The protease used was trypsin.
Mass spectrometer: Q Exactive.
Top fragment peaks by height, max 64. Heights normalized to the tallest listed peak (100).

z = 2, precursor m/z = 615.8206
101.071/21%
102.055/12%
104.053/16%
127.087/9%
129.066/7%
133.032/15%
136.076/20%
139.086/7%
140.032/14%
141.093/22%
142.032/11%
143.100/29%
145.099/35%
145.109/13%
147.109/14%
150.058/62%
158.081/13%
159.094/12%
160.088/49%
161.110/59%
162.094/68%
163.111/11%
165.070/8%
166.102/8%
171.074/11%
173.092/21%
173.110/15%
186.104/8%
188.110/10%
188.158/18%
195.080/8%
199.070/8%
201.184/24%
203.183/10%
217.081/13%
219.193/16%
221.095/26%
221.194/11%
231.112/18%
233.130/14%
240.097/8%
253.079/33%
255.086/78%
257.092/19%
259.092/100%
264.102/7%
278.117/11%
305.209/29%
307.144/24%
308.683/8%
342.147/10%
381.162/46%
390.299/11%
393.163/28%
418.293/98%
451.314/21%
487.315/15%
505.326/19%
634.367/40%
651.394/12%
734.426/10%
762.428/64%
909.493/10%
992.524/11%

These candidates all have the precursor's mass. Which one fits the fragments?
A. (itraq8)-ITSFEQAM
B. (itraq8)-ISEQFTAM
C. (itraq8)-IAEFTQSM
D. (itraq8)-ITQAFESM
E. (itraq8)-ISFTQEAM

B, sequence (itraq8)-ISEQFTAM. Matched b and y ions stand at 3 for A, 7 for B, 2 for C, 2 for D and 4 for E.

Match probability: 99%
Peak labels: Imm-Q at 101.071, Imm-E at 102.055, Imm-M at 104.053, y1 at 150.058, y2 at 221.095, intact tag at 305.209, a1 at 390.299, b1 at 418.293, b2-H2O at 487.315, b2 at 505.326, b3 at 634.367, b4 at 762.428, b5 at 909.493, b6-H2O at 992.524